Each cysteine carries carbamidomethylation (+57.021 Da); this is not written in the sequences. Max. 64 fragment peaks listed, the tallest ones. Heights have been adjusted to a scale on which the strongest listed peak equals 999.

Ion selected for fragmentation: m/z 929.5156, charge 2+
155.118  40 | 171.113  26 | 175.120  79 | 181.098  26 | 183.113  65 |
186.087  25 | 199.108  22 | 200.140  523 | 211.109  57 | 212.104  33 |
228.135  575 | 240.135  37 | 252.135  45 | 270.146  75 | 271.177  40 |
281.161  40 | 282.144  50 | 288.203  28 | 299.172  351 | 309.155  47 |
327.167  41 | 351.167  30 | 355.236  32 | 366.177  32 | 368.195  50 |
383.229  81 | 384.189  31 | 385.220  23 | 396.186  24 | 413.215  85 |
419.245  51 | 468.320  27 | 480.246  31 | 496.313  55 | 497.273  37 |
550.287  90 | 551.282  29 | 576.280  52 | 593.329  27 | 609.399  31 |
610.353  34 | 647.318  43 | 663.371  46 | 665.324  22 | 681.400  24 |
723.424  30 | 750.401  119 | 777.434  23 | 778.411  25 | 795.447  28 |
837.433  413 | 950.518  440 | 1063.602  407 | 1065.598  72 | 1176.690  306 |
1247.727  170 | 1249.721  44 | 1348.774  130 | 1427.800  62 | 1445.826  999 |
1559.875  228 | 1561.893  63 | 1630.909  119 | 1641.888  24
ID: NLANPTALLLSSIMMLR
ID confidence: almost certain
Alternative assignments: none
Mods: none
Precursor mass error: -2.7 ppm
Matched intensity: 86%
Organism: Gibberella zeae
Observed mass: 1857.017 Da
Peak assignments: 171.113: internal-PT-CO, 175.120: y1, 181.098: internal-PT-H2O, 186.087: internal-AN, 199.108: internal-PT, 200.140: a2, 211.109: b2-NH3, 212.104: internal-NP, 228.135: b2, 252.135: internal-PTA-H2O, 270.146: internal-PTA, 271.177: a3, 281.161: b3-H2O, 282.144: b3-NH3, 288.203: y2, 299.172: b3, 383.229: internal-PTAL, 384.189: internal-ANPT, 385.220: a4, 396.186: b4-NH3, 413.215: b4, 419.245: y3, 496.313: internal-PTALL, 550.287: y4, 609.399: internal-PTALLL, 663.371: y5, 665.324: b7-NH3, 723.424: y13(2+), 750.401: y6, 777.434: b8-H2O, 778.411: b8-NH3, 837.433: y7, 950.518: y8, 1063.602: y9, 1176.690: y10, 1247.727: y11, 1348.774: y12, 1445.826: y13, 1559.875: y14, 1630.909: y15

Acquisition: Material from Fusarium graminearum was analysed. Conditions of this sample: extract: stress granule-enriched fraction. Digestion enzyme: trypsin. The peptides were measured on Q Exactive.